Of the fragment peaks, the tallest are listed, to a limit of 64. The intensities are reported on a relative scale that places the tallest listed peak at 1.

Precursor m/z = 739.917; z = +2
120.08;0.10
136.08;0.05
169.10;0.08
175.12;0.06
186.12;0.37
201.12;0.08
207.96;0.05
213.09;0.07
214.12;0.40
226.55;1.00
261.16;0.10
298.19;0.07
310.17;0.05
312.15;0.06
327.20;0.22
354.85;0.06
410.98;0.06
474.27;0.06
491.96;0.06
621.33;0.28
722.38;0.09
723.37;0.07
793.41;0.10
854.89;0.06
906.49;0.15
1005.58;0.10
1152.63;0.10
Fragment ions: 310.17 y2, 621.33 y5, 722.38 y6, 793.41 y7, 906.49 y8, 1152.63 y10, 214.12 b2, 327.20 b3, 474.27 b4, 186.12 a2, 213.09 internal PD, 261.16 internal LF, 312.15 internal PDV, 120.08 Imm-F, 136.08 Imm-Y
Candidate sequences:
1. NVLFVIATPDVYK (99%)
PTMs: none; Cleavages seen: 8 of 12; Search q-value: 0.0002; Order not fixed by the main ion series: N1-V2, P9-V11, Y12-K13

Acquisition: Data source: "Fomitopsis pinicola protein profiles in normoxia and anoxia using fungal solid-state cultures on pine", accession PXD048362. Sample from Fomitopsis pinicola. Peptides were generated by digestion with trypsin. Acquisition instrument: Orbitrap Exploris 480.